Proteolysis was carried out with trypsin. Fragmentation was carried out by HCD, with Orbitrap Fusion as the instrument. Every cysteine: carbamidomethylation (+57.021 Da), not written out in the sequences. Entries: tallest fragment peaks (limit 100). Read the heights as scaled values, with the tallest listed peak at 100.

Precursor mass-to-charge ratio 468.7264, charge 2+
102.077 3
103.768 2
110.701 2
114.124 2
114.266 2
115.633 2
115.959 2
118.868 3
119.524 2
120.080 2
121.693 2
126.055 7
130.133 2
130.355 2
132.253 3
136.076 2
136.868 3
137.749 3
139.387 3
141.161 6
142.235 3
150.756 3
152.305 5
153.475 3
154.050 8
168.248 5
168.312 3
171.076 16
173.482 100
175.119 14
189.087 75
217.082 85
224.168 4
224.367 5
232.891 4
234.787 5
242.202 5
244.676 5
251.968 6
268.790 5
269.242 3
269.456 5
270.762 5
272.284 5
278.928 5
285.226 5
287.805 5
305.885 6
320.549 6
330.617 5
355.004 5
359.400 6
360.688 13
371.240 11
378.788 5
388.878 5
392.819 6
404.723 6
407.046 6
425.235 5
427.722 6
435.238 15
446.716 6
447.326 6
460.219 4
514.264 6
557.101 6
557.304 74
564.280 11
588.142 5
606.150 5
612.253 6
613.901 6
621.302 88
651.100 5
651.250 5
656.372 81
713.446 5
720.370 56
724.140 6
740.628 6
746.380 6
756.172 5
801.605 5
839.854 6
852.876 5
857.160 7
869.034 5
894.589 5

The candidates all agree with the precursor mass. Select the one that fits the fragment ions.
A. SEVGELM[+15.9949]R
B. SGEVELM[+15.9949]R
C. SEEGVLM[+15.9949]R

Candidate A. Matched b and y ion counts: 7 for A, 3 for B and 5 for C.

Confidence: high, 98%
Peak labels:
175.119: y1
189.087: a2
217.082: b2
360.688: y6(2+)
371.240: y3-CH4SO
435.238: y3
557.304: y5-CH4SO
564.280: y4
621.302: y5
656.372: y6-CH4SO
720.370: y6